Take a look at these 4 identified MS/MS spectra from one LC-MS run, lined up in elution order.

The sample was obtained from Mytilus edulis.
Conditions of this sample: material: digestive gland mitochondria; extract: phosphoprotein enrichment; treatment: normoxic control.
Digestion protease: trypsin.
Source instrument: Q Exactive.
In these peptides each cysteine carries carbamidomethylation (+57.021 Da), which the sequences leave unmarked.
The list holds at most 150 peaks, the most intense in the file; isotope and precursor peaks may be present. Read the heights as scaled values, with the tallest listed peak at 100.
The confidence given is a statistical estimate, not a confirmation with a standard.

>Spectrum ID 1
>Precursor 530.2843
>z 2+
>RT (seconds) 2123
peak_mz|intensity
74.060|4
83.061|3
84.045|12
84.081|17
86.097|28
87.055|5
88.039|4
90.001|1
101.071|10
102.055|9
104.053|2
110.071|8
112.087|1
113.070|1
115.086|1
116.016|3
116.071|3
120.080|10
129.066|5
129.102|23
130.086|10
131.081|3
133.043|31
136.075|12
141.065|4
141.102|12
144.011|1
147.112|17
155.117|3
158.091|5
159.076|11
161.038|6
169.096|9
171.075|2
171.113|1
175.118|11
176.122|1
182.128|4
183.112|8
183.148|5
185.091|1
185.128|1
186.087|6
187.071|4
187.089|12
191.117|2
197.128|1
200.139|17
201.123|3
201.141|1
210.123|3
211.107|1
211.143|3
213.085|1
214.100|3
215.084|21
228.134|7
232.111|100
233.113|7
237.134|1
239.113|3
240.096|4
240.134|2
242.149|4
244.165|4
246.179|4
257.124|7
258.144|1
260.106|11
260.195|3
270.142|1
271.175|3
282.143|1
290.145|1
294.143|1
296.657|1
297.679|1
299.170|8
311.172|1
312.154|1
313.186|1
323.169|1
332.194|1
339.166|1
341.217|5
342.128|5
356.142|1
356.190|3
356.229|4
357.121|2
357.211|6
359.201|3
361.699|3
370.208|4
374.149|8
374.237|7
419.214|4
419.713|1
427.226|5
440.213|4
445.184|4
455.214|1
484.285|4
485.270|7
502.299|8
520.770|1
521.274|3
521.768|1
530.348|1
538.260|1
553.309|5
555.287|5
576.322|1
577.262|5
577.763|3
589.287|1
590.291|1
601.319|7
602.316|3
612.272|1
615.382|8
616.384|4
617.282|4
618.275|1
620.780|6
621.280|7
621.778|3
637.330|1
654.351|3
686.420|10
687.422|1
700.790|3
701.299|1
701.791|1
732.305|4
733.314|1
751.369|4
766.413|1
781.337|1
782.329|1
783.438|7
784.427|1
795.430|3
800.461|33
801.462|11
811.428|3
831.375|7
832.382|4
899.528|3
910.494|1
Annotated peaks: 84.045 -> Q-NH3 immonium, 84.081 -> K-NH3 immonium, 86.097 -> L/I immonium, 87.055 -> N immonium, 101.071 -> Q immonium, 129.102 -> y1-H2O, 130.086 -> y1-NH3, 133.043 -> a1, 147.112 -> y1, 158.091 -> internal-NA-CO, 185.128 -> internal-AL, 186.087 -> internal-NA, 200.139 -> internal-QV-CO, 201.141 -> internal-QV-CO iso1, 228.134 -> internal-QV, 232.111 -> a2, 233.113 -> a2 iso1, 242.149 -> internal-LQ, 246.179 -> y2, 257.124 -> internal-QQ, 260.106 -> b2, 299.170 -> internal-NAL, 313.186 -> internal-ALQ, 356.142 -> b3-H2O, 356.190 -> internal-QQV, 356.229 -> y3-H2O, 357.121 -> b3-NH3, 357.211 -> y3-NH3, 370.208 -> internal-LQQ, 374.149 -> b3, 374.237 -> y3, 427.226 -> internal-NALQ, 445.184 -> b4, 484.285 -> y4-H2O, 485.270 -> y4-NH3, 502.299 -> y4, 521.274 -> p-H2O^2+, 615.382 -> y5, 616.384 -> y5 iso1, 686.420 -> y6, 687.422 -> y6 iso1, 783.438 -> y7-NH3, 800.461 -> y7, 801.462 -> y7 iso1, 899.528 -> y8
ID: CVNALQQVK 99%
Backbone bonds with an ion: 8 of 8

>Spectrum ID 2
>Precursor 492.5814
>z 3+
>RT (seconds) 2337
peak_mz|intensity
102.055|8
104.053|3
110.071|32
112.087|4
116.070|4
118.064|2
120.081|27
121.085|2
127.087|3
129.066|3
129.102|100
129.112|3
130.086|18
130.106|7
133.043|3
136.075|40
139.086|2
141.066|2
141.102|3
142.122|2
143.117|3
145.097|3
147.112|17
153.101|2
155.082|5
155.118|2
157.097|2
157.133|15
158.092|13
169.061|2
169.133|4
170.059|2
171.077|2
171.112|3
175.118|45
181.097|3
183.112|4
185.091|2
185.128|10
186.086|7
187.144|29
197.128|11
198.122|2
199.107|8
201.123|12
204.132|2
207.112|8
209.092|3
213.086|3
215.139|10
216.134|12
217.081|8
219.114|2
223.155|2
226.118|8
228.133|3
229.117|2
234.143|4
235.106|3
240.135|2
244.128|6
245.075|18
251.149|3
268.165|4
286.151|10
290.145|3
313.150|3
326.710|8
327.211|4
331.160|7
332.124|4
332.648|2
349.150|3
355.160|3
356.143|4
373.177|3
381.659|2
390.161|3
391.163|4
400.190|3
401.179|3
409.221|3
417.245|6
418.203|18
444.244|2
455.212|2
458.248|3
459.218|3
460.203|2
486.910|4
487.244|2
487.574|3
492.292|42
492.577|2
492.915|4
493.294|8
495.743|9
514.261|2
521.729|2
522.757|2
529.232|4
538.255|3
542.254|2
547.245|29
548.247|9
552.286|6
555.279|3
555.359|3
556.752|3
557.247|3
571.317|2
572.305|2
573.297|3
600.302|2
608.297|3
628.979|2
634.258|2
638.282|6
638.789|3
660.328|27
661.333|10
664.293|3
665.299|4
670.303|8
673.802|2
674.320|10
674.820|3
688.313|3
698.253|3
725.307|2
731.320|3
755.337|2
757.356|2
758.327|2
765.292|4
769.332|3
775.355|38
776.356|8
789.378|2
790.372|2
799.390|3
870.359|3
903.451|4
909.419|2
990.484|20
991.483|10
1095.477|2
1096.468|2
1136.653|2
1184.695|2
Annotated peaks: 102.055 -> E immonium, 112.087 -> R-NH3 immonium, 129.112 -> R immonium, 158.092 -> y1-NH3, 175.118 -> y1, 216.134 -> a2, 226.118 -> b2-H2O, 244.128 -> b2, 290.145 -> y2, 313.150 -> internal-SKD-H2O, 331.160 -> internal-SKD, 355.160 -> b3-H2O, 356.143 -> b3-NH3, 400.190 -> y3-H2O, 401.179 -> y3-NH3, 418.203 -> y3, 444.244 -> internal-ISKD, 486.910 -> p-NH3^3+, 487.244 -> p-NH3^3+ iso1, 487.574 -> p-NH3^3+ iso2, 492.577 -> p^3+, 492.915 -> p^3+ iso1, 495.743 -> y8^2+, 529.232 -> y4-H2O, 547.245 -> y4, 548.247 -> y4 iso1, 552.286 -> y9^2+, 555.279 -> b5-H2O, 608.297 -> y10-NH3^2+, 660.328 -> y5, 661.333 -> y5 iso1, 674.320 -> y11^2+, 674.820 -> y11^2+ iso1, 758.327 -> y6-NH3, 775.355 -> y6, 776.356 -> y6 iso1, 903.451 -> y7, 990.484 -> y8, 991.483 -> y8 iso1
ID: KDEISKDLEQDR 99%
Backbone bonds with an ion: 11 of 11

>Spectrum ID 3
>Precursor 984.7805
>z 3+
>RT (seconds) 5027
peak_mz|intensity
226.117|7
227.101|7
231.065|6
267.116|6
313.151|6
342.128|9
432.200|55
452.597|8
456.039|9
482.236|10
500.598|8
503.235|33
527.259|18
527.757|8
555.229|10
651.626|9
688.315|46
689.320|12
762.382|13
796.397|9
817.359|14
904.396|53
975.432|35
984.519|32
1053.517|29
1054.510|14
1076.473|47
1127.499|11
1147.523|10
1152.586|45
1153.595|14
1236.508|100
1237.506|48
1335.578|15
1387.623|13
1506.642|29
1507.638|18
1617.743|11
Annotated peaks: 227.101 -> internal-PE, 342.128 -> internal-PED, 432.200 -> y3, 503.235 -> y4, 527.259 -> b10^2+, 527.757 -> b10^2+ iso1, 688.315 -> y6, 689.320 -> y6 iso1, 817.359 -> y7, 904.396 -> y8, 975.432 -> y9, 1053.517 -> b10, 1076.473 -> y10, 1152.586 -> b11, 1153.595 -> b11 iso1, 1236.508 -> y11, 1237.506 -> y11 iso1, 1335.578 -> y12, 1506.642 -> y14, 1507.638 -> y14 iso1, 1617.743 -> b15
ID: AGIKPEDVNEVYMGNVCTASEGQAPCR 90%
Backbone bonds with an ion: 12 of 26

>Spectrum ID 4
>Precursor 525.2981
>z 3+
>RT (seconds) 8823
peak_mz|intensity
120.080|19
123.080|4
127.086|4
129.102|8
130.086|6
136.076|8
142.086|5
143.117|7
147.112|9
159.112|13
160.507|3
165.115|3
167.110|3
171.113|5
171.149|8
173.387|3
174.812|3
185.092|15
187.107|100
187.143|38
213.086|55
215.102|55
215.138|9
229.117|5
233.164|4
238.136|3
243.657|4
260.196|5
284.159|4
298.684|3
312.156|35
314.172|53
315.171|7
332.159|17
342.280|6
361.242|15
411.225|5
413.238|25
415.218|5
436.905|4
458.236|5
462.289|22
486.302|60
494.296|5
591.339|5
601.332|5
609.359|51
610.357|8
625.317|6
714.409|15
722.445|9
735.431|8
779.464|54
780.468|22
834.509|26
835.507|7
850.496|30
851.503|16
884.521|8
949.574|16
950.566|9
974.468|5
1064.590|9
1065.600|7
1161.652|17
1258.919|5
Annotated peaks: 120.080 -> F immonium, 129.102 -> y1-H2O, 130.086 -> y1-NH3, 143.117 -> internal-VA-CO, 147.112 -> y1, 171.113 -> internal-VA, 185.092 -> internal-PD-CO, 187.107 -> a2, 187.143 -> internal-TL-CO, 213.086 -> internal-PD, 215.102 -> b2, 215.138 -> internal-TL, 260.196 -> y2, 312.156 -> internal-VPD, 314.172 -> b3, 361.242 -> y3, 411.225 -> internal-VVPD, 413.238 -> b4, 462.289 -> y4, 591.339 -> y5-H2O, 609.359 -> y5, 610.357 -> y5 iso1, 625.317 -> b6, 722.445 -> y6, 779.464 -> y7, 780.468 -> y7 iso1, 850.496 -> y8, 851.503 -> y8 iso1, 949.574 -> y9, 1064.590 -> y10, 1065.600 -> y10 iso1, 1161.652 -> y11
ID: DVVVPDVAGIFTTLK 99%
Backbone bonds with an ion: 13 of 14